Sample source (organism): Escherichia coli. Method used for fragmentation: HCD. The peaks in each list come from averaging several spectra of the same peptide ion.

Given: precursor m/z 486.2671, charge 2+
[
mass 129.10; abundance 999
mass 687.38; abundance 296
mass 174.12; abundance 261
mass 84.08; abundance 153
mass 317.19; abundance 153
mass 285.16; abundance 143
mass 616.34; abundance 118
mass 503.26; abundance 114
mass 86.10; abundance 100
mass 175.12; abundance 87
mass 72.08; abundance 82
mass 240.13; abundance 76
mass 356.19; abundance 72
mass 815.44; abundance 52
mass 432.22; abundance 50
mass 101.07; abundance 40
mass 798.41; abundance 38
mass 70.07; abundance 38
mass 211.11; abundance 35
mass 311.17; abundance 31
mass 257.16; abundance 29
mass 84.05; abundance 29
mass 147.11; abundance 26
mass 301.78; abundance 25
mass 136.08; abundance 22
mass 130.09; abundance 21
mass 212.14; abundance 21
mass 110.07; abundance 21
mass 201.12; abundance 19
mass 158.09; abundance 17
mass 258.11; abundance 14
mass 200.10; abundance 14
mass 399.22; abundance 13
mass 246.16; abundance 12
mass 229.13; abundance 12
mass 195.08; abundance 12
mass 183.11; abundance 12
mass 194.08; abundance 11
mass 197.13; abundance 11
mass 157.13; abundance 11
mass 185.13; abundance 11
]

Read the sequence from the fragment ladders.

The precursor at m/z 486.2671, charge 2+, has a neutral mass of 970.520 Da.

From a start of water plus a proton (19.018), the y ions read from the C-terminal end:
y1 175.12: +156.10 = R
y2 246.16: +71.04 = A
y3 317.19: +71.03 = A
y4 432.22: +115.03 = D
y5 503.26: +71.04 = A
y6 616.34: +113.08 = L/I
y7 687.38: +71.04 = A
y8 815.44: +128.06 = Q
From the last y ion to the intact peptide (MH+): 156.09 = a mass that would fit R, or G + V

For the b series, read from the N-terminus and start from a proton (1.007):
b2 285.16: +284.15 = a mass that would fit Q + R
b3 356.19: +71.03 = A

Result: {156.09}QALADAAR, incomplete where a mass is shown. L stands for leucine or isoleucine, which have the same mass.

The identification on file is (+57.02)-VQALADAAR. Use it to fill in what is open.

Gap 156.09 -> (+57.02)-V (156.090)
Whole peptide: calculated 970.520 Da, measured 970.520.

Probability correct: 99%
Matched peaks: 129.10 = a1+, 687.38 = y7+, 317.19 = y3+, 285.16 = b2+, 616.34 = y6+, 503.26 = y5+, 86.10 = imm L/I, 175.12 = y1+, 72.08 = imm V, 356.19 = b3+, 815.44 = y8+, 432.22 = y4+, 101.07 = imm Q, 798.41 = y8-NH3+, 257.16 = a2+, 84.05 = imm Q-NH3, 158.09 = y1-NH3+, 258.11 = int ADA, 200.10 = int QA, 399.22 = y8-H2O++, 246.16 = y2+, 229.13 = y2-NH3+, 157.13 = int AL-CO, 185.13 = int AL